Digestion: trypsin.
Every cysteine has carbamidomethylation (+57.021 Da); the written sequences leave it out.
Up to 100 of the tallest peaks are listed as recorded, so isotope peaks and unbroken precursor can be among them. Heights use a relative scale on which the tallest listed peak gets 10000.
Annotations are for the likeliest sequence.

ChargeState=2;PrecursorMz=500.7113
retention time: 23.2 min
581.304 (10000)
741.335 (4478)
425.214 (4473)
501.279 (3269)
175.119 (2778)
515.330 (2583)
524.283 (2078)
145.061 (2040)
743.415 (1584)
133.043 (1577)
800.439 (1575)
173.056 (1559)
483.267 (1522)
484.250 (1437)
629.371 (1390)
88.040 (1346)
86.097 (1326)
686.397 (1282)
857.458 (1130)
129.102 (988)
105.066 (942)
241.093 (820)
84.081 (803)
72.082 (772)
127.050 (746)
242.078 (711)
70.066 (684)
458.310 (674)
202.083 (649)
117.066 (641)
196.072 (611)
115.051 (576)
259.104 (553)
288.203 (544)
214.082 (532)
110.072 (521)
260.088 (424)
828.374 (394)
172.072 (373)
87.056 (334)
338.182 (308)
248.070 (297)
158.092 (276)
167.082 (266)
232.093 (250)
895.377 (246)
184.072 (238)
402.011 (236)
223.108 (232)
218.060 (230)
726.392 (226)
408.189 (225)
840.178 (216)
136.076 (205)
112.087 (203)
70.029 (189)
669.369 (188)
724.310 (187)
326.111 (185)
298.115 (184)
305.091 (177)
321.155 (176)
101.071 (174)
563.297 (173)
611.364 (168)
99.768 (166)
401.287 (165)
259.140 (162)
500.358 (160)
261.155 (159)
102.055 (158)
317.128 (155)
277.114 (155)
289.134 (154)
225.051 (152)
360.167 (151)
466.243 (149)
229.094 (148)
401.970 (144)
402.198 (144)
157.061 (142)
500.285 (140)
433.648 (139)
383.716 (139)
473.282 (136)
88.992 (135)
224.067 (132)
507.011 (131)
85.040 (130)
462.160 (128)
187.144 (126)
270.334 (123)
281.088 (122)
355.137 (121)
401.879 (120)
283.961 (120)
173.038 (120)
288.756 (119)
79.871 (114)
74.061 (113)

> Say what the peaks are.
175.119 y1+ +R, 338.182 y2+ +Y, 425.214 y3+ +S, 524.283 y4+ +V, 581.304 y5+ +G, 741.335 y6+ +C, 828.374 y7+ +S, 173.056 b2+ +DG, 260.088 b3+ +S, 158.092 y1-NH3+, 321.155 y2-NH3+, 408.189 y3-NH3+, 563.297 y5-H2O+, 724.310 y6-NH3+, 242.078 b3-H2O+, 88.040 a1+, 145.061 a2+, 232.093 a3+, 218.060 internal CG, 248.070 internal SC, 305.091 internal GSC, 317.128 internal CGV, 72.082 imm. V, 112.087 imm. R-NH3, 133.043 imm. C(cam), 136.076 imm. Y

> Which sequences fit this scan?
DGSCGVSYR
Match probability: 0.99
Probable co-eluting peptide: SGGGGGNGGLIR, 2+, precursor 501.26. Ions: 202.083 b3+, 259.104 b4+, 288.203 y2+, 401.287 y3+, 458.310 y4+, 515.330 y5+, 629.371 y6+, 686.397 y7+, 743.415 y8+, 800.439 y9+, 857.458 y10+